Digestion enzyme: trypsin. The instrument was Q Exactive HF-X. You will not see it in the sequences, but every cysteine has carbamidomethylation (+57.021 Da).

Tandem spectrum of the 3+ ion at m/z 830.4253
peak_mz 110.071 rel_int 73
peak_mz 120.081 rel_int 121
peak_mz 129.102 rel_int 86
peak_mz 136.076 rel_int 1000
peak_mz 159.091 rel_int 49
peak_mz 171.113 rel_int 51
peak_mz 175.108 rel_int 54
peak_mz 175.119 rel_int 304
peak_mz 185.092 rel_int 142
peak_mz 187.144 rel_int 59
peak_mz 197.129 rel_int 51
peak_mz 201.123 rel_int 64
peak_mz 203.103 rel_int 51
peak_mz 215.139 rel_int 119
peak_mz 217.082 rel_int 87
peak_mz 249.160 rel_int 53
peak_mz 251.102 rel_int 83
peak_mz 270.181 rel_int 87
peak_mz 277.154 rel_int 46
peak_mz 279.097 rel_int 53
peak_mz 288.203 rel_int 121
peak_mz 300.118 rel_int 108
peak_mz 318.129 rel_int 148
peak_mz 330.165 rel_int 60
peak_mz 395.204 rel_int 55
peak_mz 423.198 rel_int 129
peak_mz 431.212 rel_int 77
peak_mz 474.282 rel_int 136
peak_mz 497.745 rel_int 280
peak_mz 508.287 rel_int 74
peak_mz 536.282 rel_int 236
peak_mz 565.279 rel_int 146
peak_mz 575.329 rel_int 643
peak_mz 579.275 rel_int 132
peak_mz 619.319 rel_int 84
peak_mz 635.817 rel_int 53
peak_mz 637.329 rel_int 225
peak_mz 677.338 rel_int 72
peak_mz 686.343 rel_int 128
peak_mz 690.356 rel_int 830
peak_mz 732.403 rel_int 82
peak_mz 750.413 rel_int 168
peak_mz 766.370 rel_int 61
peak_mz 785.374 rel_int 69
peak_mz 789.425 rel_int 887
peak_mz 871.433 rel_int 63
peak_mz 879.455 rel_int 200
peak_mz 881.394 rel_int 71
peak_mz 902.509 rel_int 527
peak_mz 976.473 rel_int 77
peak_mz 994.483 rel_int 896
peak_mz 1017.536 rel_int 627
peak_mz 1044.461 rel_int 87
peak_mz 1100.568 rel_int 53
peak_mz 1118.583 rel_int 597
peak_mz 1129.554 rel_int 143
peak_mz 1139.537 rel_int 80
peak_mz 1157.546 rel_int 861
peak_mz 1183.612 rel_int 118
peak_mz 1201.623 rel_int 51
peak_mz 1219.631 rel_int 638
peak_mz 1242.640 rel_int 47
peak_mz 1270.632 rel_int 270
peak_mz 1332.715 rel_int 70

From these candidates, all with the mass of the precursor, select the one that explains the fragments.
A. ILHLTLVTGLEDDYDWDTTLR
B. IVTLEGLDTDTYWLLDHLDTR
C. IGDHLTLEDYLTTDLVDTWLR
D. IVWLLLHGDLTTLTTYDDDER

Answer C: IGDHLTLEDYLTTDLVDTWLR.

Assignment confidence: 99%
Marked peaks:
m/z 136.08: imm Y
m/z 994.48: b9
m/z 789.43: y6
m/z 1157.55: b10
m/z 690.36: y5
m/z 575.33: y4
m/z 1219.63: y10
m/z 1017.54: y8
m/z 1118.58: y9
m/z 902.51: y7
m/z 175.12: y1
m/z 497.75: b9(2+)
m/z 1270.63: b11
m/z 536.28: b5
m/z 637.33: b6
m/z 879.46: b8
m/z 750.41: b7
m/z 318.13: internal-TTD
m/z 1129.55: a10
m/z 185.09: internal-TT-18
m/z 474.28: y3
m/z 579.28: b10(2+)
m/z 423.20: b4
m/z 686.34: b12(2+)
m/z 288.20: y2
m/z 215.14: internal-LT
m/z 300.12: internal-TTD-18
m/z 217.08: internal-TD
m/z 619.32: b6-18
m/z 251.10: internal-DY-28
m/z 732.40: b7-18
m/z 1139.54: b10-18
m/z 976.47: b9-18
m/z 431.21: internal-LTTD
m/z 508.29: a5
m/z 110.07: imm H
m/z 677.34: b12-18(2+)
m/z 1332.72: y11
m/z 785.37: b14-18(2+)
m/z 330.17: internal-TDL
m/z 187.14: internal-LT-28
m/z 395.20: a4
m/z 175.11: internal-TT-28
m/z 1100.57: y9-18
m/z 249.16: internal-YL-28
m/z 635.82: b11(2+)
m/z 279.10: internal-DY
m/z 197.13: internal-LT-18
m/z 203.10: internal-TT
m/z 171.11: b2
m/z 1201.62: y10-18
m/z 159.09: imm W
m/z 1242.64: a11
m/z 277.15: internal-YL